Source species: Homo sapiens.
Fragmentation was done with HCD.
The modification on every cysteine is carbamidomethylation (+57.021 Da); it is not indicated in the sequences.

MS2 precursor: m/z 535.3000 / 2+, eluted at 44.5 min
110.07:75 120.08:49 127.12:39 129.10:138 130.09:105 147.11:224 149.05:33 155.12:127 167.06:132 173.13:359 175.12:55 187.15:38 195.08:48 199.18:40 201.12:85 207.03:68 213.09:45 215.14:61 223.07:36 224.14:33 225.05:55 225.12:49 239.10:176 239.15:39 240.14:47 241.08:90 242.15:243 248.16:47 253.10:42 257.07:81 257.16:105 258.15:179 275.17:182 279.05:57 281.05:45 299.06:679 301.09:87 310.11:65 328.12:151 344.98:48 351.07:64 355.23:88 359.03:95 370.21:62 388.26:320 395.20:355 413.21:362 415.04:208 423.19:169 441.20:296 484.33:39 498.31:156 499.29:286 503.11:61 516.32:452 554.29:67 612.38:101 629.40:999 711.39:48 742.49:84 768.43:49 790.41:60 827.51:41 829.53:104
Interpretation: [Gln->pyro-Glu]-QESIIQLQK
Certainty: fairly high, 90%
Alternative assignments: none
Formula: C47H80N12O16
Calculated mass: 1068.5815 Da
Mass error: +3.7 ppm
Explained intensity: 63%
Bonds covered: 7 of 8
Source protein: Protein phosphatase Slingshot homolog 1 (SSH1, Q8WYL5)
Order not fixed by the main ion series: Q1-E2
Peak annotations:
y1-H2O	129.10
y1-NH3	130.09
y1	147.11
int(SI-CO)	173.13
int(SI)	201.12
a2	213.09
b2	241.08
int(IQ)	242.15
y2-H2O	257.16
y2-NH3	258.15
y2	275.17
b3-H2O	310.11
b3	328.12
int(IIQ)	355.23
int(QLQ)	370.21
y3	388.26
a4	413.21
b4-H2O	423.19
b4	441.20
y4-H2O	498.31
y4-NH3	499.29
y4	516.32
b5	554.29
y5-NH3	612.38
y5	629.40
y6	742.49
y7	829.53